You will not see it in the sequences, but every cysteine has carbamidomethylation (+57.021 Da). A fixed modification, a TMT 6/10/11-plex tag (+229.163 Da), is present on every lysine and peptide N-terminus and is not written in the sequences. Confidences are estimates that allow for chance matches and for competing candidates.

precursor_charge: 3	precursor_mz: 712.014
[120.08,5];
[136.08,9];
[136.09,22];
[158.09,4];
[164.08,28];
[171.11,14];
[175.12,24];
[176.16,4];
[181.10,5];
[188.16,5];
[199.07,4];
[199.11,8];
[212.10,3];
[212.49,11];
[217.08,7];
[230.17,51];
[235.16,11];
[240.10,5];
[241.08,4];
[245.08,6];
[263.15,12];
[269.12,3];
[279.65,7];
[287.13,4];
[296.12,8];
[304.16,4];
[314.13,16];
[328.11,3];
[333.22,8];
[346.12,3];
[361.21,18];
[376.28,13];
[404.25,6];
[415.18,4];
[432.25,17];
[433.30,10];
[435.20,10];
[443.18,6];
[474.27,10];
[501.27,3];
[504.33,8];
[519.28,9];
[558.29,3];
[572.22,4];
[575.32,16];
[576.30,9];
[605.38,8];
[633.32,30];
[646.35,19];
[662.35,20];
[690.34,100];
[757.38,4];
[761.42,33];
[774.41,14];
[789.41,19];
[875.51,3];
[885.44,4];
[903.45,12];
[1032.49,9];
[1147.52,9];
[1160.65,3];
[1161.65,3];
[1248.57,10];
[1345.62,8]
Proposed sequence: MASGGGVPTDEEQATGLER [99%]
Mods: only the fixed ones
Formula: C84[13C]4H145N24[15N]O34S
Matched intensity: 76%
Bond coverage: 17 of 18
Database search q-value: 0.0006
Measured neutral mass: 2133.020 Da
Specificity: one end was not made by the enzyme
Order not fixed by the main ion series: G16-L17
Explained peaks: 175.12: y1 +R, 304.16: y2 +E, 474.27: y4 +GL, 575.32: y5 +T, 646.35: y6 +A, 774.41: y7 +Q, 903.45: y8 +E, 1032.49: y9 +E, 1147.52: y10 +D, 1248.57: y11 +T, 1345.62: y12 +P, 361.21: b1 +M, 432.25: b2 +A, 519.28: b3 +S, 576.30: b4 +G, 633.32: b5 +G, 690.34: b6 +G, 789.41: b7 +V, 158.09: y1-NH3, 287.13: y2-NH3, 279.65: y5-NH3++, 757.38: y7-NH3, 885.44: y8-H2O, 501.27: b3-H2O, 558.29: b4-H2O, 333.22: a1, 404.25: a2, 662.35: a6, 761.42: a7, 171.11: internal-GL, 181.10: internal-PT-H2O, 199.07: internal-TD-H2O, 199.11: internal-PT, 217.08: internal-TD, 245.08: internal-DE, 296.12: internal-PTD-H2O, 314.13: internal-PTD, 328.11: internal-TDE-H2O, 346.12: internal-TDE, 443.18: internal-PTDE, 572.22: internal-PTDEE, 230.17: intact tag

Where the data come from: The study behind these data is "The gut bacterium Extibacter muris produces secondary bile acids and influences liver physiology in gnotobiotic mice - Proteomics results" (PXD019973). Species: Mus musculus. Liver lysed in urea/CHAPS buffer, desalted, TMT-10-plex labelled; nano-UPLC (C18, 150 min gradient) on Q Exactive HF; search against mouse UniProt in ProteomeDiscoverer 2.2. Sample conditions: material: liver. Cleaved with trypsin. These spectra were measured on Q Exactive HF.